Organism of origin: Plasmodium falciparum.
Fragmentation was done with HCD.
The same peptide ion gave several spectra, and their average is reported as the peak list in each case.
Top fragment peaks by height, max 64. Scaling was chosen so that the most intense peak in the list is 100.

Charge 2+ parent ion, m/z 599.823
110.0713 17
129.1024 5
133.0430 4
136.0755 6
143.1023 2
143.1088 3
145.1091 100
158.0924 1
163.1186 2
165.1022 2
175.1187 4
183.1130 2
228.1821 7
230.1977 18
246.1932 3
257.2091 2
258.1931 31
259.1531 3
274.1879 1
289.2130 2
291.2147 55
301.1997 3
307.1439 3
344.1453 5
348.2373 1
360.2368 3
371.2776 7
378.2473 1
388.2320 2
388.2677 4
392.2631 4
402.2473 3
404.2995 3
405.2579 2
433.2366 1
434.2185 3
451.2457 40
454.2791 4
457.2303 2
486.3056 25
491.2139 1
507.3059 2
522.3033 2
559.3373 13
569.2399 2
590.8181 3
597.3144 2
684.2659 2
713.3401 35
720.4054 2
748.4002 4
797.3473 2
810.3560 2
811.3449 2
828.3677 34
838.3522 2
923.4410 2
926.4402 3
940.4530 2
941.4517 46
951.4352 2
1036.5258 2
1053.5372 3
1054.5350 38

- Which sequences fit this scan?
  [iTRAQ4plex]-IIDDFC[Carbamidomethyl]K[iTRAQ4plex]
Reliability: 0.99

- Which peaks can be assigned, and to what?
  291.2147 y1+ | 451.2457 y2+ | 713.3401 y4+ | 828.3677 y5+ | 941.4517 y6+ | 258.1931 b1+ | 371.2776 b2+ | 486.3056 b3+ | 748.4002 b5+ | 274.1879 y1-NH3+ | 433.2366 y2-H2O+ | 434.2185 y2-NH3+ | 810.3560 y5-H2O+ | 811.3449 y5-NH3+ | 923.4410 y6-H2O+ | 230.1977 a1+ | 720.4054 a5+ | 590.8181 precursor-H2O++ | 344.1453 internal-IDD | 491.2139 internal-IDDF | 133.0430 immonium C(cam) | 145.1091 cleaved tag

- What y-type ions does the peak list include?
  y1, y2, y4, y5 and y6.

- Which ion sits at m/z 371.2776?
  The identity of the m/z 371.2776 peak is b2+: the first 2 residues (II), charge 1+.